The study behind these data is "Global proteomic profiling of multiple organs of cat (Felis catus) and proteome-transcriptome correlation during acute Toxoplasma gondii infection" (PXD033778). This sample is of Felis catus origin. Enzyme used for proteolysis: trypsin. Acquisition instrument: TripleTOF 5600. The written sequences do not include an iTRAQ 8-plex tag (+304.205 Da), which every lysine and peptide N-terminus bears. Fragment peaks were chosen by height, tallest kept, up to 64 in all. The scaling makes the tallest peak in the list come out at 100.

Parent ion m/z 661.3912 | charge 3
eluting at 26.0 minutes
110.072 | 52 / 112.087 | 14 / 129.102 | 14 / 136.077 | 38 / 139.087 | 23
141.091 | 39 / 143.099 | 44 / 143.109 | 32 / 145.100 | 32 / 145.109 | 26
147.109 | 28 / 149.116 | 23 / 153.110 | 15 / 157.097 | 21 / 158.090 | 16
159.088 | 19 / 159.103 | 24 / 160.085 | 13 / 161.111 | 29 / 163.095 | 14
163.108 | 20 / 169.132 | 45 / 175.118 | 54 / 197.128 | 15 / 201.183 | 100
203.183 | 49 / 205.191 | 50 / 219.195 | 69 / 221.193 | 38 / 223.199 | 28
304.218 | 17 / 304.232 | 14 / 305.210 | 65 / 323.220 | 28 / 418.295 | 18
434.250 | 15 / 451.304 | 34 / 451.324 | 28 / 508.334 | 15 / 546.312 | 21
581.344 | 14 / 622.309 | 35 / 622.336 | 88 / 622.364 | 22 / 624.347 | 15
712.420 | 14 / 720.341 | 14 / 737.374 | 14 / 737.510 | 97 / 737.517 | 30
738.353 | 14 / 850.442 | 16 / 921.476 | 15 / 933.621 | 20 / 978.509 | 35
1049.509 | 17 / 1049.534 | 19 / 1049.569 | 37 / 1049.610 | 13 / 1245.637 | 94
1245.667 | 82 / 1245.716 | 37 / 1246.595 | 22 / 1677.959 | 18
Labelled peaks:
b1	737.510
y5	622.336
y12	1245.667
tag ion	305.210
y1	175.118
y9	978.509
b3	933.621
y10	1049.534
y7	850.442
y1-NH3	158.090
y8	921.476
immonium R-NH3	112.087
y6-NH3	720.341
ID: KPVAGALDVSFNR
Confidence: 0.99
Modified residues: only the fixed ones
Mass error: -2.6 ppm
Matched intensity: 26%
Neutral mass: 1981.152 Da
Order not shown by the fragments: P2-V3, L7-D8, V9-N12